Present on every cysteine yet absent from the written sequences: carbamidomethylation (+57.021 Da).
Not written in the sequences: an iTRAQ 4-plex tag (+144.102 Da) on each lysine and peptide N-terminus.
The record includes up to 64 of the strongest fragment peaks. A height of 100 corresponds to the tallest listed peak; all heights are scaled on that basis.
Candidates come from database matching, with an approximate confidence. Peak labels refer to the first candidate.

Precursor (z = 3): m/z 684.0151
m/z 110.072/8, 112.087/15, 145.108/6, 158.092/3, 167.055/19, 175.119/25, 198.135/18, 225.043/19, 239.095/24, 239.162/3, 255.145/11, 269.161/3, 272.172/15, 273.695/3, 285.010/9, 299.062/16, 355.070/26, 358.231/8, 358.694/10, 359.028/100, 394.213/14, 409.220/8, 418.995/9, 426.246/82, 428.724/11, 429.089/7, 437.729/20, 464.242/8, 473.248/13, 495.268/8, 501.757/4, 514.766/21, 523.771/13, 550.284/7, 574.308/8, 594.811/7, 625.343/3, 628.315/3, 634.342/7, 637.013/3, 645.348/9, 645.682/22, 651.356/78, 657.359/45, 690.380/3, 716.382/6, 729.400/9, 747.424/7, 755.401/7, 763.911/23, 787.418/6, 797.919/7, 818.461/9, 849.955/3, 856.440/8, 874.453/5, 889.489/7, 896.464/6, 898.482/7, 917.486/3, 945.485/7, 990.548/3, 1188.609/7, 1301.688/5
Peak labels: 426.246 is y4, 651.356 is b13^2, 175.119 is y1, 763.911 is b15-98^2, 514.766 is b10-18^2, 437.729 is b8^2, 272.172 is y2, 112.087 is immonium R-17, 394.213 is b7^2, 523.771 is b10^2, 473.248 is b9^2, 428.724 is b8-18^2, 255.145 is y2-17, 358.694 is b6^2, 645.348 is b5, 729.400 is b14^2, 409.220 is y4-17, 495.268 is y5-98, 464.242 is b9-18^2, 358.231 is b2, 574.308 is b4, 856.440 is b8-18, 797.919 is y17-98^2, 945.485 is b9, 594.811 is b12^2, 550.284 is b11-18^2, 1188.609 is b12, 145.108 is tag ion, 787.418 is b7, 716.382 is b6, 1301.688 is b13, 874.453 is b8, 628.315 is b5-17, 158.092 is y1-17
Possible peptides:
* GRSEAAASATAALRS(+79.97)PGPR [99%]
Modifications: phosphorylation on S15
Mass error: -0.2 ppm
Protein's organism: Mus musculus

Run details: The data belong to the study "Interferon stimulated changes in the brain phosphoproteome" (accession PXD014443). This sample is of Mus musculus origin. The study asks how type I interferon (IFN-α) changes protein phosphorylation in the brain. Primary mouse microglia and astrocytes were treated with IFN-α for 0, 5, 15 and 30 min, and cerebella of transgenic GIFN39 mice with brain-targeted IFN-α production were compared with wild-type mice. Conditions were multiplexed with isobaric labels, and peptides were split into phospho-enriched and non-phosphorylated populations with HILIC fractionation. Conditions of this sample: material: primary astrocytes; extract: singly phosphorylated peptides; fraction: 2. Cleaved with trypsin. The instrument used was Q Exactive.